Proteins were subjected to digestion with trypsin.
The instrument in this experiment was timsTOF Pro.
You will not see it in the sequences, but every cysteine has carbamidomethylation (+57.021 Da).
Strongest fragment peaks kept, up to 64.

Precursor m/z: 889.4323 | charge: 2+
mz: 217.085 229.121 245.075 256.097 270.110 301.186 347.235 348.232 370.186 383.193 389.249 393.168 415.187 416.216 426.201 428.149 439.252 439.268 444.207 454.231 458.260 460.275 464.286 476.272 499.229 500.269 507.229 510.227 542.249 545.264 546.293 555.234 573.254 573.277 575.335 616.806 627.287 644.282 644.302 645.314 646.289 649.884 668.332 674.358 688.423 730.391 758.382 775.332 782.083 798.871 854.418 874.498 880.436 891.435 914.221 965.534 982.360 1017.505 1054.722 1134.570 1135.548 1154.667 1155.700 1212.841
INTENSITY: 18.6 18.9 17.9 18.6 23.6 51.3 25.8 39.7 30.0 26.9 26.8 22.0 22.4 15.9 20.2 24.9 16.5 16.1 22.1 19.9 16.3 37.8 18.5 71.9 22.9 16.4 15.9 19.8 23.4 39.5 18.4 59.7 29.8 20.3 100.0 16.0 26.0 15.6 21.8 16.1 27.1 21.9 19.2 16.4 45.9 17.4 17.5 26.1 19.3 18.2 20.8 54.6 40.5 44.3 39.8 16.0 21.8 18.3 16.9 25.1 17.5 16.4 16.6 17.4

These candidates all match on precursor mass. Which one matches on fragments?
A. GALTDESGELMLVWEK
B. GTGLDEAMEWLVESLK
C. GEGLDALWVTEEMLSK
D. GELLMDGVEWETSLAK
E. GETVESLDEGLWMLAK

The answer is B. The b and y ions that match come to 0 for A, 10 for B, 1 for C, 0 for D and 0 for E.

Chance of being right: 0.99
Fragment annotation:
347.235: y3
476.272: y4
575.335: y5
688.423: y6
874.498: y7
1134.570: y9
444.207: b5
573.254: b6
644.282: b7
775.332: b8
458.260: y4-H2O
426.201: b5-H2O
555.234: b6-H2O
416.216: a5
880.436: parent-H2O++